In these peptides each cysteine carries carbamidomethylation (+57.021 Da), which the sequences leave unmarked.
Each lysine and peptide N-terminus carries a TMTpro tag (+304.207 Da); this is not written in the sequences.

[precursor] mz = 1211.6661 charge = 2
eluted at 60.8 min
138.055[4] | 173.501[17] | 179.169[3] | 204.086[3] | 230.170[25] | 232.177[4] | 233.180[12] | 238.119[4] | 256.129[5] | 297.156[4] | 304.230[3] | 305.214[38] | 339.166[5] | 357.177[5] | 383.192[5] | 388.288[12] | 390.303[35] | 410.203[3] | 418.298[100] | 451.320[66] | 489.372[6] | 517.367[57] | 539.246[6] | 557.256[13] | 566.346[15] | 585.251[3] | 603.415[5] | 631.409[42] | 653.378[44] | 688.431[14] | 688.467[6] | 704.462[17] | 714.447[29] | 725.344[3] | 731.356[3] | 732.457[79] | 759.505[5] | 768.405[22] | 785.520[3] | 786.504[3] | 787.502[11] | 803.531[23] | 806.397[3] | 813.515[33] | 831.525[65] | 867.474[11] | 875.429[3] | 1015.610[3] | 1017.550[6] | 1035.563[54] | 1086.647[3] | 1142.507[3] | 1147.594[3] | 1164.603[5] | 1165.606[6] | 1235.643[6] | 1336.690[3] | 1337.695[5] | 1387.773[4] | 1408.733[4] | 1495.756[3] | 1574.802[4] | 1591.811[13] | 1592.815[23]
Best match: LVNTVPSATAEPAVDSDK
Confidence: 99%
Formula: C93[13C]14H178N22[15N]4O36
Bonds covered: 15 of 17
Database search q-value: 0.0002
Organism: Rattus norvegicus
Precursor neutral mass: 2421.318 Da
Residues the ladder does not order: P6-S7, P12-A13
Ion assignments:
m/z 418.298: b1
m/z 732.457: b4
m/z 451.320: y1
m/z 831.525: b5
m/z 517.367: b2
m/z 1035.563: y7
m/z 653.378: y3
m/z 631.409: b3
m/z 305.214: cleaved tag
m/z 390.303: a1
m/z 813.515: b5-H2O
m/z 714.447: b4-H2O
m/z 1592.815: y13 13C
m/z 803.531: a5
m/z 768.405: y4
m/z 704.462: a4
m/z 566.346: y2
m/z 1591.811: y13
m/z 557.256: PSATAE internal
m/z 867.474: y5
m/z 489.372: a2
m/z 1165.606: y8 13C
m/z 1017.550: y7-H2O
m/z 1235.643: y9
m/z 1164.603: y8
m/z 256.129: PSA internal
m/z 383.192: PAVD internal
m/z 603.415: a3
m/z 357.177: PSAT internal
m/z 238.119: PSA-H2O internal
m/z 1387.773: b11
m/z 1086.647: b8
m/z 585.251: PAVDSD internal
m/z 1015.610: b7
m/z 1336.690: y10

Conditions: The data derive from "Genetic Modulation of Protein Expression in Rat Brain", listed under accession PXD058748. The analysed material came from Rattus norvegicus. The sample: material: whole brain. Enzyme: trypsin. Mass spectrometer Orbitrap Fusion, fragmentation HCD.